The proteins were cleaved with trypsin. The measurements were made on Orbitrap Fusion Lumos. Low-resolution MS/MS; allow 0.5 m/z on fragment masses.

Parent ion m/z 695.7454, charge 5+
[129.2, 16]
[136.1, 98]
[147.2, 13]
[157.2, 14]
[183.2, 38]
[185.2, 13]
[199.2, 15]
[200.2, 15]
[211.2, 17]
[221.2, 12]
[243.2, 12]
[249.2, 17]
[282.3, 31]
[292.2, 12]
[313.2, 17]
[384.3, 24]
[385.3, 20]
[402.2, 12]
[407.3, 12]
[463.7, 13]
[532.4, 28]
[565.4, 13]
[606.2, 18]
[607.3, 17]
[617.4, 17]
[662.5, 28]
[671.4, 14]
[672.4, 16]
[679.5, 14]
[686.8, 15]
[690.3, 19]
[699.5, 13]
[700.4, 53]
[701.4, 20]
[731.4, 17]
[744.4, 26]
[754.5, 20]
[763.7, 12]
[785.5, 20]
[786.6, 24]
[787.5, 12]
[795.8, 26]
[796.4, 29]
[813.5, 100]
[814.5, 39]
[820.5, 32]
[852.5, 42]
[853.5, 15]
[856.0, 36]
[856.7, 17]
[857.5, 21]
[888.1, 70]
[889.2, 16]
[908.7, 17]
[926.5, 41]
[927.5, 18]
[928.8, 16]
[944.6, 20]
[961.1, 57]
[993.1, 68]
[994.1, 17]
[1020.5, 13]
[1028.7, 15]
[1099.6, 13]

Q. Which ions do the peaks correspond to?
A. 129.2 -> y1-H2O or b3++; 136.1 -> Imm-Y; 147.2 -> y1; 200.2 -> y2-H2O; 407.3 -> b8++; 532.4 -> b5; 607.3 -> y5; 617.4 -> y10++; 700.4 -> b7; 701.4 -> b7 iso1; 731.4 -> y12++; 785.5 -> a8 or b16-H2O++; 813.5 -> b8; 814.5 -> b8 iso1; 852.5 -> y14++; 853.5 -> y7; 888.1 -> y15++ or y24+++; 908.7 -> b9-H2O; 926.5 -> b9; 927.5 -> b9 iso1; 944.6 -> y16++; 993.1 -> y17++; 1028.7 -> y18++

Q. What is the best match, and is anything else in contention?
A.
- AANKFPAIIYGGSEAPIAIELDHDQVM(ox)NM(ox)QAK | 99%